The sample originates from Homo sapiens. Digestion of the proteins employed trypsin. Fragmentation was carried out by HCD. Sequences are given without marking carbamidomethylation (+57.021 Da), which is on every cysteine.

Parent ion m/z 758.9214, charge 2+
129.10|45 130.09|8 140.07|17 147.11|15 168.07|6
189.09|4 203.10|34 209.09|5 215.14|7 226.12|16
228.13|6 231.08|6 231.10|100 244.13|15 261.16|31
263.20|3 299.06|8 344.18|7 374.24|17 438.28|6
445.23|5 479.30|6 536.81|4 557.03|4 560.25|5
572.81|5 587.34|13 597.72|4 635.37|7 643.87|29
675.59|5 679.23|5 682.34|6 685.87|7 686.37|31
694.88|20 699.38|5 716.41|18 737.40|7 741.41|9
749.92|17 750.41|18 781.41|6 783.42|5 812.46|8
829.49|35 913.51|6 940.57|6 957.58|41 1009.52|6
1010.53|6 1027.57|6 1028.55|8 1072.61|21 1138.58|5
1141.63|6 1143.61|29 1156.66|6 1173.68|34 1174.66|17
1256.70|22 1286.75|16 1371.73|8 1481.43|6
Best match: TEITDKLRGEINK
Confidence in the match: very strong
Lower-ranked matches: none
Precursor error: +1.7 ppm; Explained intensity: 71%; Protein match: RuvB-like 1 (RUVBL1, Q9Y265); Residues whose order the peaks leave open: T1-E2, R8-E10
Fragment matches:
y1-H2O	129.10
y1-NH3	130.09
y1	147.11
a2	203.10
int(IT)	215.14
int(IN)	228.13
b2	231.10
y2-NH3	244.13
y2	261.16
b3	344.18
y3	374.24
b4	445.23
y8++	479.30
y9++	536.81
y10++	587.34
y11-NH3++	635.37
y11++	643.87
b12++	685.87
y6-NH3	699.38
y6	716.41
p-H2O++	749.92
p-NH3++	750.41
b7-H2O	783.42
y7-NH3	812.46
y7	829.49
y8-NH3	940.57
y8	957.58
y9	1072.61
b10	1143.61
y10	1173.68
b11	1256.70
y11	1286.75